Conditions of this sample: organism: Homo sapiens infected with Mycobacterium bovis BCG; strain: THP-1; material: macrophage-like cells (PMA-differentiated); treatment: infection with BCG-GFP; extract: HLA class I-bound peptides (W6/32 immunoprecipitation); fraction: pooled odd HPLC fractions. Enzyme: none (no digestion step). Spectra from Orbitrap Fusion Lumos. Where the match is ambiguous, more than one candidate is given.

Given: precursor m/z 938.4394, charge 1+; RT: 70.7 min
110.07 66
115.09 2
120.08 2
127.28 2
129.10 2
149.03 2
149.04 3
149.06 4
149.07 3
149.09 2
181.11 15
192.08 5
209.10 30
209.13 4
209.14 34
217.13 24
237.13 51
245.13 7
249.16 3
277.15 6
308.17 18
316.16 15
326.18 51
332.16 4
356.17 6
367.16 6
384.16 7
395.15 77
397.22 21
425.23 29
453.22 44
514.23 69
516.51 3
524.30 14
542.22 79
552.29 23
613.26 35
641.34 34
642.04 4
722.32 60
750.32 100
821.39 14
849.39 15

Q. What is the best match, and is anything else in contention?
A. (-17.03)-QADPFAHVA
Estimated confidence: 99%

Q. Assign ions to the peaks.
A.
326.18,y3
397.22,y4
641.34,y6
395.15,b4
542.22,b5
613.26,b6
750.32,b7
849.39,b8
308.17,y3-H2O
367.16,a4
514.23,a5
722.32,a7
821.39,a8
181.11,int(AH-CO)
209.10,int(AH)
209.14,int(HV-CO)
217.13,int(PF-CO)
237.13,int(HV)
245.13,int(PF)
316.16,int(PFA)
356.17,int(FAH)
453.22,int(PFAH)
552.29,int(PFAHV)
110.07,H immonium
120.08,F immonium

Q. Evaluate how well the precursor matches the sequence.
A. The calculated m/z equals 938.4367; accordingly, the error equals +2.9 ppm.

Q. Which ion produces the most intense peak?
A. The ion at m/z 750.32 is b7, corresponding to the first 7 residues (QADPFAH), charge 1+.

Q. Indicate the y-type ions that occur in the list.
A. y3, y4 and y6.